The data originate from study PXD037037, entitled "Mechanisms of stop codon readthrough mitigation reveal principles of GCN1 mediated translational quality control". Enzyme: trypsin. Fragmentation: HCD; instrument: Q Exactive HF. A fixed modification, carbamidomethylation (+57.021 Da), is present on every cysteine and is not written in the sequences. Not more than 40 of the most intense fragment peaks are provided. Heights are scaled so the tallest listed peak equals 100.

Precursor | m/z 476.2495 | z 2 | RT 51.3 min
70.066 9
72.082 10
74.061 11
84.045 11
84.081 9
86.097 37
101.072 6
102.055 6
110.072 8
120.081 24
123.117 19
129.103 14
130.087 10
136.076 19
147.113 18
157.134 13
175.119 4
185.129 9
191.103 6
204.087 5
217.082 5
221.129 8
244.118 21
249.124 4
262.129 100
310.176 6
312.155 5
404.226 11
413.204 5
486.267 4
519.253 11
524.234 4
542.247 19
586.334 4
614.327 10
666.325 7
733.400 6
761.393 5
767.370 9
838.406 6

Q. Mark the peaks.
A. 175.119 (y1) | 404.226 (y4) | 519.253 (y5) | 666.325 (y6) | 767.370 (y7) | 838.406 (y8) | 185.129 (b2) | 157.134 (a2) | 74.061 (Imm-T) | 86.097 (Imm-L/I) | 120.081 (Imm-F)

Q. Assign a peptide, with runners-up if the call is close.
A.
- IATFDATGR (confidence 0.99)